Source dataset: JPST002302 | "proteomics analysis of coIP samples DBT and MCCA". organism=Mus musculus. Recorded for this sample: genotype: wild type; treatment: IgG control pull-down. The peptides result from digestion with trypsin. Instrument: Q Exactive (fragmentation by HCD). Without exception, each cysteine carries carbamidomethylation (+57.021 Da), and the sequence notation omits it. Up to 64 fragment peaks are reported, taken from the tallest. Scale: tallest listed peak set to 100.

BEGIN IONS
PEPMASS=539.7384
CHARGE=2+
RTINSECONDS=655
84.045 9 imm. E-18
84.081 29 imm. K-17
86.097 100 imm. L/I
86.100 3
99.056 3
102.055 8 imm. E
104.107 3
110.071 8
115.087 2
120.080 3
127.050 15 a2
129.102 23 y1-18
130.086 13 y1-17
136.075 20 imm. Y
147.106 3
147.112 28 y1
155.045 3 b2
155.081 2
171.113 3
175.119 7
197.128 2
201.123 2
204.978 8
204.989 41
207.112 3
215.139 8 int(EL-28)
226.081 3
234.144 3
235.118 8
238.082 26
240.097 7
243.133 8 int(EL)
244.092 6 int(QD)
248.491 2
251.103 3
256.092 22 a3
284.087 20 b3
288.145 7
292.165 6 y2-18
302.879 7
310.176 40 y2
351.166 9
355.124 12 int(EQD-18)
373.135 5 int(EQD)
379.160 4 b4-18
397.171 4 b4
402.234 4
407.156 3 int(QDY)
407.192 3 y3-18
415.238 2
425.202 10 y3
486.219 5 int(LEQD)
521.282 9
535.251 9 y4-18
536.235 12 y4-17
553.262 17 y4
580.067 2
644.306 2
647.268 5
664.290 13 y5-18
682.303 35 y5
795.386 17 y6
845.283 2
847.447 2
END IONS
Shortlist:
#1 N[-17.0265]GELEQDYK: leaning